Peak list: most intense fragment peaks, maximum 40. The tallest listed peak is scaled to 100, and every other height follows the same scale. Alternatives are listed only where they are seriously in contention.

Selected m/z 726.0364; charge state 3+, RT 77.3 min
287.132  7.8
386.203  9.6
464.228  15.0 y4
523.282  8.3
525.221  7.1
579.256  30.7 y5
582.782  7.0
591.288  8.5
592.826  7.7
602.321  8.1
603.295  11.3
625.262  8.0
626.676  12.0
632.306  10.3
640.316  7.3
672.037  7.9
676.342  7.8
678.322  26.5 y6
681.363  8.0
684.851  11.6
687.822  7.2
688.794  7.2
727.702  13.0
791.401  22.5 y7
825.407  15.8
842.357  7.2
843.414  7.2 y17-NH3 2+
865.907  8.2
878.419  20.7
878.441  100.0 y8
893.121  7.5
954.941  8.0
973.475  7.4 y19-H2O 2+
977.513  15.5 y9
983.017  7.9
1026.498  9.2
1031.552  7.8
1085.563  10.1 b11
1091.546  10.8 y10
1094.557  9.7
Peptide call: LVFNSPAGDAINVSLVDMGTR, strong
Monoisotopic mass: 2175.0994 Da; Explained intensity: 47%; Backbone bonds with an ion: 7 of 20; Source protein: L-arabinose isomerase (araA, A5FKW3); Position in protein: 381-401; Precursor neutral mass: 2175.087 Da; Residues whose order the peaks leave open: L1-I11, M18-R21

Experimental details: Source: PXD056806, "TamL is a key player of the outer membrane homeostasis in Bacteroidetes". Sample: Flavobacterium johnsoniae. The sample: medium: CYE medium. Cleavage enzyme: trypsin. Analysis was carried out on timsTOF Pro.